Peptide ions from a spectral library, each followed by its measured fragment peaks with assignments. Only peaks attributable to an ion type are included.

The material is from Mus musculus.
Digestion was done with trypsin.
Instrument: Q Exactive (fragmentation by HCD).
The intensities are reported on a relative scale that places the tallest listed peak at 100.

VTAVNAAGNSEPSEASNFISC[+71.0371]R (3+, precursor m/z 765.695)
- 1281.584 | 100 y11
- 897.421 | 90 y7
- 436.198 | 73 y3
- 549.281 | 72 y4
- 968.458 | 64 y8
- 696.349 | 53 y5
- 254.149 | 44 b3-H2O
- 810.391 | 43 y6
- 296.124 | 36 int(SEP-H2O)
- 1097.500 | 35 y9
- 175.118 | 33 y1
- 641.298 | 32 y11^2+
- 1184.536 | 26 y10
- 185.091 | 24 int(PS)
- 183.112 | 20 b2-H2O
- 201.123 | 17 b2
- 1264.553 | 15 y11-NH3
- 385.171 | 15 int(PSEA)
- 158.092 | 14 y1-NH3
- 1166.527 | 14 y10-H2O
- 314.133 | 14 int(SEP)
- 272.159 | 13 b3
- 167.081 | 13 int(PS-H2O)
- 173.128 | 13 a2
- 880.394 | 12 y7-NH3
- 349.165 | 12 y2
- 288.119 | 12 int(SEA)
- 627.345 | 12 b7
- 1014.476 | 11 b11
- 885.432 | 11 b10
- 632.786 | 11 y11-NH3^2+
- 798.409 | 11 b9
- 371.228 | 10 b4
- 343.233 | 10 a4
- 201.087 | 10 int(EA)
How sure: 90%

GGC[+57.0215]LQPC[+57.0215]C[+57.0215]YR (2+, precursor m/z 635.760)
- 755.294 | 100 y5
- 275.080 | 49 b3
- 133.043 | 28 Imm-C(cam)
- 883.353 | 18 y6
- 175.118 | 11 y1
- 866.327 | 9 y6-NH3
- 996.436 | 9 y7
- 247.085 | 7 a3
- 388.163 | 6 b4
- 738.269 | 6 y5-NH3
- 246.126 | 5 int(C[+57.0215]L-CO)
- 338.181 | 5 y2
- 360.169 | 5 a4
- 498.212 | 5 y3
- 115.050 | 5 b2
- 136.075 | 4 Imm-Y
- 101.071 | 4 Imm-Q
- 658.243 | 4 y4
- 242.149 | 3 int(LQ)
- 274.121 | 3 int(C[+57.0215]L)
- 258.090 | 3 int(PC[+57.0215])
- 418.122 | 2 int(PC[+57.0215]C[+57.0215])
- 402.179 | 2 int(C[+57.0215]LQ)
- 378.151 | 2 y5^2+
- 158.092 | 2 y1-NH3
- 112.087 | 2 Imm-R-NH3
- 218.059 | 2 int(GC[+57.0215])
- 979.411 | 2 y7-NH3
- 481.186 | 2 y3-NH3
- 516.223 | 2 b5
How sure: 99%